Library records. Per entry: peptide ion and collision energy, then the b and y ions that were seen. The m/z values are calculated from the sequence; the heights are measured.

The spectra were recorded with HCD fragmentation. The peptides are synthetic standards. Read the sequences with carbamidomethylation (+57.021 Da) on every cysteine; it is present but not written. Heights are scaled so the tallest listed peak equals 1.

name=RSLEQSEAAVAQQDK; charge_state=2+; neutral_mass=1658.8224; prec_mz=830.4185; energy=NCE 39
m/z	Int.	Annotation
147.113	0.20	y1
262.140	0.28	y2
357.224	0.02	b3
390.198	0.15	y3
415.704	0.05	b7++
451.222	0.16	b8++
486.267	0.15	b4
486.741	0.08	b9++
518.257	0.06	y4
536.275	0.01	b10++
589.294	0.25	y5
614.326	0.09	b5
688.362	0.04	y6
701.358	0.08	b6
830.400	1.00	b7
901.437	0.22	b8
972.474	0.70	b9
1071.543	0.30	b10
1142.580	0.30	b11
1270.639	0.16	b12
1398.697	0.02	b13
1513.724	0.05	b14
//

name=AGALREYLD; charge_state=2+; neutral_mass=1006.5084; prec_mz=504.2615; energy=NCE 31
m/z	Int.	Annotation
129.066	0.15	b2
134.045	0.31	y1
200.103	0.09	b3
247.129	0.19	y2
299.669	0.03	b6++
381.201	0.05	b7++
469.288	0.08	b5
598.331	0.21	b6
695.336	0.13	y5
761.394	1.00	b7
808.420	0.18	y6
874.478	0.23	b8
879.457	0.16	y7
936.479	0.23	y8
//

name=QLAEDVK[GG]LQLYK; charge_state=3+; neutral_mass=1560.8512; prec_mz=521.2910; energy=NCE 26
m/z	Int.	Annotation
147.113	0.26	y1
242.150	0.17	b2
310.176	0.33	y2
313.187	0.03	b3
332.705	0.05	y5++
423.260	0.32	y3
442.230	0.03	b4
449.735	0.05	b7++
453.774	0.52	y6++
503.308	0.32	y7++
506.277	0.01	b8++
551.319	0.45	y4
557.257	0.09	b5
560.822	0.23	y8++
625.343	0.16	y9++
626.848	0.01	b10++
656.325	0.14	b6
660.862	0.53	y10++
664.403	1.00	y5
708.380	0.03	b11++
717.404	0.06	y11++
898.463	0.03	b7
906.541	0.25	y6
1005.609	0.03	y7
1011.547	0.03	b8
1120.636	0.05	y8
//

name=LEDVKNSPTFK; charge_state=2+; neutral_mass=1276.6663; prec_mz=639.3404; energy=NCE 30
m/z	Int.	Annotation
147.113	0.61	y1
243.134	0.06	b2
294.181	0.66	y2
358.161	0.08	b3
395.229	0.11	y3
492.282	1.00	y4
579.314	0.47	y5
585.324	0.18	b5
693.357	0.68	y6
699.367	0.12	b6
786.399	0.39	b7
984.500	0.61	b9
1131.568	0.42	b10
//

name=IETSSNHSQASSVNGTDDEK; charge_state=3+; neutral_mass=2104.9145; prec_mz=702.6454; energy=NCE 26
m/z	Int.	Annotation
147.113	0.02	y1
243.134	0.36	b2
276.155	0.06	y2
344.182	0.04	b3
391.182	0.03	y3
439.199	0.01	y8++
492.723	0.02	b9++
506.209	0.03	y4
528.241	0.05	b10++
571.757	0.02	b11++
607.257	0.02	y5
615.273	0.02	b12++
664.278	0.11	y6
664.807	0.01	b13++
737.824	0.02	y14++
778.321	0.25	y7
794.845	0.02	y15++
838.361	0.06	y16++
877.390	0.06	y8
881.877	0.13	y17++
932.401	1.00	y18++
964.422	0.08	y9
996.922	0.26	y19++
1051.454	0.09	y10
1055.475	0.03	b10
1122.491	0.05	y11
1229.539	0.01	b12
1337.582	0.02	y13
//

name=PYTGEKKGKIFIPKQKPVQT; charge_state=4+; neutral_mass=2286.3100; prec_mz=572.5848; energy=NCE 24
m/z	Int.	Annotation
120.066	0.20	y1
248.124	0.07	y2
261.123	0.27	b2
350.703	0.02	y6++
362.171	0.05	b3
402.716	0.11	b7++
417.236	0.03	b11+++
444.245	0.06	y4
454.931	0.29	b12+++
463.277	0.25	y8++
487.282	0.06	b13+++
529.980	0.11	b14+++
538.003	0.10	y14+++
548.235	0.10	b5
580.701	0.28	y15+++
615.365	0.07	b16+++
625.351	0.05	b11++
642.723	0.14	y17+++
649.895	0.04	y11++
676.405	1.00	y18+++
680.738	0.21	b18+++
681.893	0.39	b12++
700.399	0.10	y6
723.424	0.23	b19+++
730.419	0.03	b13++
730.760	0.58	y19+++
742.453	0.12	y13++
794.466	0.05	b14++
806.501	0.09	y14++
925.547	0.12	y8
//

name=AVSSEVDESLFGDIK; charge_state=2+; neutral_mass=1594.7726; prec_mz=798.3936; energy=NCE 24
m/z	Int.	Annotation
147.113	0.10	y1
171.113	0.38	b2
258.145	0.19	b3
260.197	0.14	y2
345.177	0.03	b4
375.224	0.06	y3
432.245	0.25	y4
474.219	0.24	b5
573.288	0.15	b6
579.314	0.28	y5
626.309	0.03	y11++
669.825	0.03	y12++
688.315	0.05	b7
692.398	0.13	y6
713.341	0.24	y13++
762.875	0.04	y14++
779.430	0.29	y7
817.357	0.05	b8
904.389	0.03	b9
908.472	0.21	y8
1017.474	0.02	b10
1023.499	1.00	y9
1122.568	0.76	y10
1164.542	0.03	b11
1251.610	0.27	y11
1336.590	0.02	b13
1338.642	0.26	y12
1425.674	0.65	y13
1449.674	0.01	b14
//

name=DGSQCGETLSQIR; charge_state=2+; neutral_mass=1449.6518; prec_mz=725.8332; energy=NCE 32
m/z	Int.	Annotation
173.056	0.12	b2
175.119	0.17	y1
260.088	0.11	b3
288.203	0.11	y2
388.146	0.08	b4
416.262	0.11	y3
503.294	0.41	y4
532.264	0.02	y9++
548.177	0.06	b5
596.293	0.02	y10++
616.378	0.23	y5
717.425	0.49	y6
835.289	0.02	b8
846.468	0.19	y7
903.489	1.00	y8
1063.520	1.00	y9
1191.579	0.05	y10
1278.611	0.02	y11
//

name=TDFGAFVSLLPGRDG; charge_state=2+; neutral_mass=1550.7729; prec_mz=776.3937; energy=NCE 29
m/z	Int.	Annotation
217.082	0.10	b2
364.150	0.04	b3
404.189	0.04	y4
421.172	0.05	b4
492.209	0.16	b5
501.242	1.00	y5
614.326	0.31	y6
639.277	0.12	b6
668.356	0.01	y13++
727.410	0.15	y7
738.346	0.09	b7
814.442	0.66	y8
825.378	0.02	b8
913.510	0.35	y9
938.462	0.02	b9
1051.546	0.03	b10
1060.579	0.29	y10
1131.616	0.07	y11
1188.637	0.12	y12
1335.706	0.03	y13
//

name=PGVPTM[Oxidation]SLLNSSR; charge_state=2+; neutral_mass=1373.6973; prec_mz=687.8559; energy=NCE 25
m/z	Int.	Annotation
155.081	0.20	b2
175.119	0.01	y1
254.150	0.32	b3
349.183	0.02	y3
351.203	0.02	b4
463.226	0.04	y4
512.758	0.02	y9++
561.285	1.00	y10++
576.310	0.05	y5
599.286	0.01	b6
610.819	0.13	y11++
639.330	0.01	y12++
689.394	0.02	y6
776.426	0.06	y7
799.402	0.01	b8
912.486	0.01	b9
923.461	0.05	y8
1024.509	0.05	y9
1121.562	0.60	y10
1220.630	0.01	y11
1277.652	0.03	y12
//

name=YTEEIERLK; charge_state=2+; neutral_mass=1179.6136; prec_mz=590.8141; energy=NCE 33
m/z	Int.	Annotation
147.113	0.06	y1
260.197	0.03	y2
265.118	0.24	b2
329.716	0.02	y5++
394.161	0.04	b3
394.237	0.02	y6++
416.298	0.15	y3
458.759	0.12	y7++
461.219	0.02	b7++
509.282	0.32	y8++
523.203	0.06	b4
545.341	0.32	y4
658.425	0.43	y5
787.467	0.56	y6
916.510	1.00	y7
921.431	0.06	b7
1017.557	0.50	y8
1034.515	0.02	b8
//

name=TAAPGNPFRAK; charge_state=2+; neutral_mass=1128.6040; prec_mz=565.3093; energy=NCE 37
m/z	Int.	Annotation
147.113	0.05	y1
173.092	0.95	b2
218.150	0.02	y2
244.129	0.14	b3
309.690	0.06	y5++
366.711	0.05	y6++
374.251	0.04	y3
395.222	0.04	y7++
443.748	0.61	y8++
479.267	0.09	y9++
521.319	0.06	y4
618.372	0.80	y5
732.415	0.21	y6
789.437	0.55	y7
886.489	1.00	y8
957.526	0.16	y9
1028.564	0.02	y10
//

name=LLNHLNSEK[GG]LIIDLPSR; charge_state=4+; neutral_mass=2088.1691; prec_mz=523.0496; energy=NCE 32
m/z	Int.	Annotation
175.119	0.11	y1
180.106	0.14	y3++
227.175	0.10	b2
236.648	0.02	y4++
262.151	0.10	y2
359.204	1.00	y3
426.238	0.04	b10+++
461.243	0.02	b8++
472.288	0.47	y4
478.277	0.06	b4
582.312	0.16	b9++
587.315	0.68	y5
591.361	0.08	b5
638.854	0.23	b10++
659.369	0.03	y16+++
695.396	0.09	b11++
700.399	0.49	y6
705.404	0.10	b6
792.436	0.05	b7
809.452	0.03	b13++
813.483	0.18	y7
921.479	0.13	b8
926.567	0.06	y8
1163.617	0.08	b9
1276.701	0.04	b10
//

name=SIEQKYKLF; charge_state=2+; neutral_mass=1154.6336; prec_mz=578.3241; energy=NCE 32
m/z	Int.	Annotation
166.086	0.85	y1
201.123	1.00	b2
279.170	0.41	y2
330.166	0.19	b3
407.265	0.28	y3
413.745	0.03	y6++
439.243	0.03	b7++
458.225	0.12	b4
478.266	0.17	y7++
495.785	0.36	b8++
534.808	0.10	y8++
570.329	0.32	y4
586.320	0.09	b5
698.424	0.30	y5
749.383	0.32	b6
826.482	0.20	y6
877.478	0.17	b7
955.525	0.61	y7
990.562	0.07	b8
//